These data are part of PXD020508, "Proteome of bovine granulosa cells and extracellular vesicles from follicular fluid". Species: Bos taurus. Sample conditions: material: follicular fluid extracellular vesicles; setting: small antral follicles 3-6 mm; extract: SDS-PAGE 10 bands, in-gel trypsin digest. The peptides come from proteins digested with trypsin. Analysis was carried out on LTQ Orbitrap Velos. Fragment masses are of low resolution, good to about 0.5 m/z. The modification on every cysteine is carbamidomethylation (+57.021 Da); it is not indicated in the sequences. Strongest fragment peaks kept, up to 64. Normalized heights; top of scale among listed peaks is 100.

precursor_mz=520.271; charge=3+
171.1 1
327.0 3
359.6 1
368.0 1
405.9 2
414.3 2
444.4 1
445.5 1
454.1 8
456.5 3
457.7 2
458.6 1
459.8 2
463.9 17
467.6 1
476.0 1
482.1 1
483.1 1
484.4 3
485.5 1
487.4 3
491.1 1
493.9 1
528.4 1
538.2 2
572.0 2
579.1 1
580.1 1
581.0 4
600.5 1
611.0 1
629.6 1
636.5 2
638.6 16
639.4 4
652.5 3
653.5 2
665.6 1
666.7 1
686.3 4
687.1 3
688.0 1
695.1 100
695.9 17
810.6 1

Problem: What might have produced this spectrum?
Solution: AVIDQCNKDNILR
How sure: fairly confident

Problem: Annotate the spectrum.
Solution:
  463.9 y11³⁺
  581.0 y9²⁺
  638.6 y10²⁺
  695.1 y11²⁺

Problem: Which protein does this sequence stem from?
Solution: Integrin alpha-2 (ITGA2, P53710), residues 283 to 295.

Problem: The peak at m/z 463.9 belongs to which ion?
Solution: m/z 463.9 is labelled y11³⁺, which refers to the last 11 residues (IDQCNKDNILR), charge 3+.

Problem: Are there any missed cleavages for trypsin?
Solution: Missed cleavages: 1; C-terminal to K8.

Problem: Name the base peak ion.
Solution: The annotation at m/z 695.1 is y11²⁺, which stands for the last 11 residues (IDQCNKDNILR), charge 2+.